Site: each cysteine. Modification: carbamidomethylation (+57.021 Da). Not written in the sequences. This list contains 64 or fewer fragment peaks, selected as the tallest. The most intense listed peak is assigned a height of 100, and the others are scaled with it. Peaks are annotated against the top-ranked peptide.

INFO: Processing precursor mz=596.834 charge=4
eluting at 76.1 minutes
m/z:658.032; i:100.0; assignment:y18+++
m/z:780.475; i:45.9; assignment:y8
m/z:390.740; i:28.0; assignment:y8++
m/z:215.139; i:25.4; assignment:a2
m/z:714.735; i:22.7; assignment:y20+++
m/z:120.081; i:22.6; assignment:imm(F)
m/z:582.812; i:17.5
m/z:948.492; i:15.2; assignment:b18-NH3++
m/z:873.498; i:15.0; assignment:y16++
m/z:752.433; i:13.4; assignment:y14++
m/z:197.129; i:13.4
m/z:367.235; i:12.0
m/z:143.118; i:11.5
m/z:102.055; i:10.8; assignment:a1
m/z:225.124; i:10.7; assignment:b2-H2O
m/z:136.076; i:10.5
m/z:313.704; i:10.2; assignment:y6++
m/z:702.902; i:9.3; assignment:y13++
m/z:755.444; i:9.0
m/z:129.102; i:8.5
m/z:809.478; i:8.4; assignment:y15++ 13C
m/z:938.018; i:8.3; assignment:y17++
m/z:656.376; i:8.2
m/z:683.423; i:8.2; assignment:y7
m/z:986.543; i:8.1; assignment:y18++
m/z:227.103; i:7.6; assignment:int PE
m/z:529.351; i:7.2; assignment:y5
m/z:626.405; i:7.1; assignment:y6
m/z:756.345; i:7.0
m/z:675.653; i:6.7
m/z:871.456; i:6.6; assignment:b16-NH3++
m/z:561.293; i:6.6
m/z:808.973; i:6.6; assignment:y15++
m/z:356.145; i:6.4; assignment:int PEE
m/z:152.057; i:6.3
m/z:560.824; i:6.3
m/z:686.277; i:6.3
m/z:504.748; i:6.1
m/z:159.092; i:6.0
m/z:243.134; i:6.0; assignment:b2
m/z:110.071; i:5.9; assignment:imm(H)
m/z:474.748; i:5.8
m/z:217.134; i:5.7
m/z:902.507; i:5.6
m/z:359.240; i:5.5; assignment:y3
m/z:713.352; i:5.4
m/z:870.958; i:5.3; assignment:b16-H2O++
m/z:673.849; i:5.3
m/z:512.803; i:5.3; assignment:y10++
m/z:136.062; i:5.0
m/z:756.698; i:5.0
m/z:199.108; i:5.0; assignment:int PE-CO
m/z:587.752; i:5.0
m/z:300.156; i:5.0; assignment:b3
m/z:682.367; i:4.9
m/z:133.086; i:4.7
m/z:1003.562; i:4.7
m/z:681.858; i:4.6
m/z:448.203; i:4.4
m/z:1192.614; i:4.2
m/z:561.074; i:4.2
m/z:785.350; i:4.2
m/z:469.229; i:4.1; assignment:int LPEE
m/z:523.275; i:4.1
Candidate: ELGLPEELVSRHPFPGPGLAIR 99%
Mods: none
Molecular formula: C109H174N30O30
Monoisotopic mass: 2383.3012 Da
Source protein: GMP synthase [glutamine-hydrolyzing] (GMPS, P49915)
Position in protein: 425-446
Taxon: Homo sapiens
Neutral mass: 2383.307 Da

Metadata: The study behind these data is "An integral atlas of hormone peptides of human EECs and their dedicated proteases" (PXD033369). Species of origin: Homo sapiens. Recorded for this sample: genotype: PCSK1 and PCSK2 double knockout. Digestion: trypsin. Acquisition was done on Orbitrap Exploris 480.